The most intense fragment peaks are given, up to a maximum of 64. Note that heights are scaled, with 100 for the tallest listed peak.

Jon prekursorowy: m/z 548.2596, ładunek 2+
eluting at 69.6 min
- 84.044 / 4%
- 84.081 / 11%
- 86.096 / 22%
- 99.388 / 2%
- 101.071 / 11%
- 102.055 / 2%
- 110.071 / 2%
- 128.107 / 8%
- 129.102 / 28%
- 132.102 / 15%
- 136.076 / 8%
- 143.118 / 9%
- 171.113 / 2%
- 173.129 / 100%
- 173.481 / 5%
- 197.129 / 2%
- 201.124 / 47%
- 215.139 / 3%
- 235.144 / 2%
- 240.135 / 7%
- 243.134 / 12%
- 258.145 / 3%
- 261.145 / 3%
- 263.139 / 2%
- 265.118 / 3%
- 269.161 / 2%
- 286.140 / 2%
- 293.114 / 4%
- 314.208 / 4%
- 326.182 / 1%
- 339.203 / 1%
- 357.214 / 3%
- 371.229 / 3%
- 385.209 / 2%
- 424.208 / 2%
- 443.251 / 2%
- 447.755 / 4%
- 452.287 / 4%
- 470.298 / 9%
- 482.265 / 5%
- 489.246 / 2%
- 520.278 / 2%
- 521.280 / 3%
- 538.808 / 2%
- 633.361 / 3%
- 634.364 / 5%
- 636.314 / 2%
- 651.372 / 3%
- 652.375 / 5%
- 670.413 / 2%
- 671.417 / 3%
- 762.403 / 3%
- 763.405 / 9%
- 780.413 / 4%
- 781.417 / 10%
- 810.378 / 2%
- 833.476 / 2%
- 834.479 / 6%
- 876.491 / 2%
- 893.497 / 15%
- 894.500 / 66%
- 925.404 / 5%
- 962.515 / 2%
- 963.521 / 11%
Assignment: GLDSSFYGHL (prob. 0.90)
PTMs: none
Share of listed intensity explained: 14%
Backbone bonds with an ion: 7 of 9
Protein: General transcription factor 3C polypeptide 1 (GTF3C1, Q12789)
Residues: 1118-1127
Neutral mass: 1094.505 Da
Residues whose order the peaks leave open: G1-L2
Explained peaks: 86.096 = Imm-L/I, 110.071 = Imm-H, 132.102 = y1, 136.076 = Imm-Y, 143.118 = a2, 171.113 = b2, 258.145 = a3, 269.161 = y2, 286.140 = b3, 326.182 = y3, 489.246 = y4, 636.314 = y5, 810.378 = y7, 925.404 = y8
Further peaks fit a co-eluting peptide: TVLEKVYEL (2+, m/z 547.31): 201.124 = b2, 261.145 = y2, 314.208 = b3, 424.208 = y3, 443.251 = b4, 651.372 = y5, 670.413 = b6, 780.413 = y6, 833.476 = b7, 893.497 = y7, 962.515 = b8

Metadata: The sample material stems from Homo sapiens. Was there a digestion step? No, the peptides were measured without protease treatment. How were the spectra acquired? On Orbitrap Fusion, using HCD.